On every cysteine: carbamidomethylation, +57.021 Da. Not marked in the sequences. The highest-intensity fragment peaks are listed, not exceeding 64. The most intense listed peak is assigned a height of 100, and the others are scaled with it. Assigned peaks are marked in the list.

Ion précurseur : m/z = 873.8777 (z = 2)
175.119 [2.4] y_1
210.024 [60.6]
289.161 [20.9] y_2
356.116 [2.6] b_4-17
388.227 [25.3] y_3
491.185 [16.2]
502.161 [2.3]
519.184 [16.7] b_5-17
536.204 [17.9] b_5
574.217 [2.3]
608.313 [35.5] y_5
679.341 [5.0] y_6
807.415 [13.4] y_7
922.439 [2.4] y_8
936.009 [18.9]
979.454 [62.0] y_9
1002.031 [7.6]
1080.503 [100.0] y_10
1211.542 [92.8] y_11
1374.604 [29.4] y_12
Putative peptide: GSNNYMTGDQAGYVNR
How sure: 99%
Competing matches: none found
Theoretical neutral mass: 1745.7427 Da; Explained intensity: 80%; Bond coverage: 11 of 15; From protein: Uncharacterized protein (PP_3106, Q88I93); Residues: 343-358; Organism: Pseudomonas putida; Neutral mass: 1745.741 Da; Residues whose order the peaks leave open: G1-N4, G12-Y13

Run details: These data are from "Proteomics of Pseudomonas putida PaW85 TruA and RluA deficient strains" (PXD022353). Species: Pseudomonas putida KT2440. Recorded for this sample: strain: PaW85 (KT2440 isogenic); material: whole cells; genotype: truA deletion; medium: M9 glucose + casamino acids; time: mid-log phase. The proteins had been digested by trypsin. MS instrument: LTQ Orbitrap XL.